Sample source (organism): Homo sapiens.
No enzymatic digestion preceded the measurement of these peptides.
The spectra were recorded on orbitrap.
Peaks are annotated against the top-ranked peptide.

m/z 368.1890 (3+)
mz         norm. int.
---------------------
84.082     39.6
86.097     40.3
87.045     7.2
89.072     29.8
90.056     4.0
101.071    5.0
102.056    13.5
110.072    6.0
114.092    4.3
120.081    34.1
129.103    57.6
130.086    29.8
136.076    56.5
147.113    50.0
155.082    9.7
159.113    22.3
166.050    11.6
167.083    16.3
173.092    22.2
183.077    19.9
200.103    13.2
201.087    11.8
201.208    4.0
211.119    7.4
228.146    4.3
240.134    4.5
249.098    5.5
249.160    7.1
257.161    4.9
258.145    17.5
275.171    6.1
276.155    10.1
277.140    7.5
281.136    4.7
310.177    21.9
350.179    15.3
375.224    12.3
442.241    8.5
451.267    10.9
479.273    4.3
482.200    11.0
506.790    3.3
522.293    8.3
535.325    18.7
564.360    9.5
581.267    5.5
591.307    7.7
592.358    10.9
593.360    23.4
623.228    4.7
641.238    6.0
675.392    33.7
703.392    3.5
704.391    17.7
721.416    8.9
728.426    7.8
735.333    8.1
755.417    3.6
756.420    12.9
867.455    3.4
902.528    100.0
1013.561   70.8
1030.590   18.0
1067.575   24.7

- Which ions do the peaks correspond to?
  147.113 y(1), 276.155 y(2), 375.224 y(3), 522.293 y(4), 482.200 b(4), 581.267 b(5), 129.103 y(1)-H2O, 130.086 y(1)-NH3, 258.145 y(2)-H2O, 84.082 imm. K-NH3, 101.071 imm. Q, 102.056 imm. E, 110.072 imm. H, 120.081 imm. F

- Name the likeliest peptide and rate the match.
  SQHEVFVEK 0.99

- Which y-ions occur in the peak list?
  y1, y2, y3 and y4.

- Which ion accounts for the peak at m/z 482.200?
  You are looking at b(4) at m/z 482.200, which corresponds to the first 4 residues (SQHE), charge 1+.

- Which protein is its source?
  Rho GTPase-activating protein 17 (ARHGAP17, Q68EM7), residues 109 to 117.

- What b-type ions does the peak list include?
  b4 and b5.